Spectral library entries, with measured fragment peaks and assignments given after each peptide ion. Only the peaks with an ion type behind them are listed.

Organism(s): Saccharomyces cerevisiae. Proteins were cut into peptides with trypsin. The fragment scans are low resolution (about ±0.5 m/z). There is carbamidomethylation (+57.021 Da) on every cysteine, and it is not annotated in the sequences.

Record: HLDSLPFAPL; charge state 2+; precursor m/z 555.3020
223.20 = 7 <a2>
229.20 = 60 <y2>
251.19 = 5 <b2>
300.24 = 16 <y3>
332.22 = 10 <b6++>
348.21 = 6 <b3-H2O>
366.22 = 21 <b3>
435.24 = 2 <b4-H2O>
447.26 = 7 <y4>
453.25 = 16 <b4>
538.34 = 45 <a5>
544.35 = 5 <y5>
548.32 = 54 <b5-H2O>
549.34 = 4 <b5-H2O iso1>
566.33 = 100 <b5>
645.38 = 6 <b6-H2O>
810.46 = 37 <b7>
811.46 = 8 <b7 iso1>
853.49 = 25 <a8>
863.47 = 6 <b8-H2O>
881.49 = 60 <b8>
882.37 = 4 <b8 iso1>
Match probability: 0.99

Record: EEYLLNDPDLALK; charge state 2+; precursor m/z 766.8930
241.13 = 6 <b2-H2O>
259.13 = 14 <b2>
331.28 = 25 <y3>
404.19 = 44 <b3-H2O>
422.19 = 75 <b3>
423.20 = 17 <b3 iso1>
444.36 = 6 <y4>
507.28 = 27 <a4>
517.26 = 40 <b4-H2O>
518.27 = 14 <b4-H2O iso1>
535.28 = 75 <b4>
536.28 = 26 <b4 iso1>
630.35 = 19 <b5-H2O>
637.89 = 19 <y11++>
648.36 = 47 <b5>
656.43 = 74 <y6>
744.42 = 8 <b6-H2O>
771.47 = 52 <y7>
772.46 = 21 <y7 iso1>
859.40 = 8 <b7-H2O>
868.48 = 6 <y8-NH3>
885.51 = 100 <y8>
886.51 = 52 <y8 iso1>
998.60 = 47 <y9>
999.59 = 30 <y9 iso1>
1274.70 = 5 <y11>
Match probability: 0.99

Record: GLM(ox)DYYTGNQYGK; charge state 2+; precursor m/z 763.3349
318.20 = 15 <b3>
367.24 = 43 <y3>
433.21 = 18 <b4>
478.27 = 19 <y4-NH3>
495.29 = 14 <y4>
568.28 = 37 <a5>
578.26 = 21 <b5-H2O>
596.28 = 100 <b5>
609.35 = 12 <y5>
666.36 = 56 <y6>
667.36 = 22 <y6 iso1>
678.32 = 29 <y11++>
750.38 = 11 <y7-NH3>
754.37 = 17 <prec-H2O++>
767.41 = 51 <y7>
768.41 = 19 <y7 iso1>
860.40 = 13 <b7>
930.48 = 78 <y8>
931.47 = 23 <y8 iso1>
Match probability: 0.99

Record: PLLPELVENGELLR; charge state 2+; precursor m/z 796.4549
211.18 = 16 <b2>
288.24 = 3 <y2>
324.27 = 100 <b3>
401.32 = 4 <y3>
421.32 = 12 <b4>
569.34 = 7 <y5-H2O>
634.88 = 58 <y11++>
635.45 = 4 <a6>
663.44 = 9 <b6>
664.45 = 3 <b6 iso1>
691.43 = 39 <y12++>
701.43 = 5 <y6>
762.52 = 6 <b7>
830.48 = 27 <y7>
831.47 = 6 <y7 iso1>
863.56 = 3 <a8>
891.57 = 3 <b8>
929.55 = 7 <y8>
930.56 = 3 <y8 iso1>
1044.62 = 4 <b10-H2O>
1268.74 = 30 <y11>
1269.74 = 10 <y11 iso1>
1381.84 = 3 <y12>
Match probability: 0.99